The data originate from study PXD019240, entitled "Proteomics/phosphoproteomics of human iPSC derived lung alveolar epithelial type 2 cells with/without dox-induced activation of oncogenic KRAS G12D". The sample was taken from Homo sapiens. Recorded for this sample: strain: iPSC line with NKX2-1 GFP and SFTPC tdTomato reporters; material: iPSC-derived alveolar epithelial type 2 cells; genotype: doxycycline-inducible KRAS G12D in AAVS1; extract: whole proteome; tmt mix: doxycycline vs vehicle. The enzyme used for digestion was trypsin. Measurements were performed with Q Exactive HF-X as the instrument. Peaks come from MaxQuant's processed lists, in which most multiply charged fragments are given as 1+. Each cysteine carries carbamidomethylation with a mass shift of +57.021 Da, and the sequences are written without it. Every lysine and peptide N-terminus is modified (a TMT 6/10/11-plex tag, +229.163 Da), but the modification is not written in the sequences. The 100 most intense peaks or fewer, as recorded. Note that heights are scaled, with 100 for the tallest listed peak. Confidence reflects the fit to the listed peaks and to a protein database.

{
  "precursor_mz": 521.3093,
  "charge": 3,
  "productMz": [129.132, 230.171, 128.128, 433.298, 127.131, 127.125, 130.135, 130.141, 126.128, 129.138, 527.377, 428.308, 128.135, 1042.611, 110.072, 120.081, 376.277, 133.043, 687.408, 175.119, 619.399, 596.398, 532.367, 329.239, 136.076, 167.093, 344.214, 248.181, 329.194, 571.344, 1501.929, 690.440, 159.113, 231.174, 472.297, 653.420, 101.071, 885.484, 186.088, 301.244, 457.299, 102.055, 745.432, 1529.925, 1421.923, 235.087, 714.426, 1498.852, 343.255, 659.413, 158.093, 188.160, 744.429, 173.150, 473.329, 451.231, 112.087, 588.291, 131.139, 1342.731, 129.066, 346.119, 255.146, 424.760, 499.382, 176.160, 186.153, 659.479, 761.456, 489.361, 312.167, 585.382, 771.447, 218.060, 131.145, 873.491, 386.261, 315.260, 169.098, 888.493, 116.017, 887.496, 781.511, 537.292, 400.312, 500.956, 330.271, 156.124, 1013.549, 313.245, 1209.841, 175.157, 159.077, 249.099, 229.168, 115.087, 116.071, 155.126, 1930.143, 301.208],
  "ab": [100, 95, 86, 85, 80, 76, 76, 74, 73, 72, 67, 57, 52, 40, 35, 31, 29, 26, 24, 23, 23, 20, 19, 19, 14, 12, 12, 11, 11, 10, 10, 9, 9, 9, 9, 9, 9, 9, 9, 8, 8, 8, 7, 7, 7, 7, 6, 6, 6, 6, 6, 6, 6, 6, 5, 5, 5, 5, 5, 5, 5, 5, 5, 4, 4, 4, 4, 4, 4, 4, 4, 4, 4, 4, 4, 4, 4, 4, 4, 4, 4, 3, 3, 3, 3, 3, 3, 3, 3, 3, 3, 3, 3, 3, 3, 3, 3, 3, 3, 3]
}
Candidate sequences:
1. VVVCGQASVGK 99%
Molecular formula: C62[13C]8H122N16[15N]2O19S
Calculated mass: 1560.9063 Da
Precursor error: -0.2 ppm
Matched intensity: 70%
Backbone bonds with an ion: 10 of 10
Species: Homo sapiens
Order taken from the database: none
Ions assigned: reporter = 129.13; whole tag = 230.17; reporter = 128.13; y(2) = 433.30; reporter = 127.13; reporter = 127.13; reporter = 130.14; reporter = 130.14; reporter = 126.13; reporter = 129.14; b(3) = 527.38; b(2) = 428.31; reporter = 128.14; y(1) = 376.28; immonium C(cam) = 133.04; b(4) = 687.41; y(4) = 619.40; y(3) = 532.37; b(1) = 329.24; y(5) = 690.44; whole tag isotope = 231.17; immonium Q = 101.07; a(1) = 301.24; a(4) = 659.41; b(5) = 744.43; reporter = 131.14; internal CGQ = 346.12; a(3) = 499.38; reporter = 131.15; a(2) = 400.31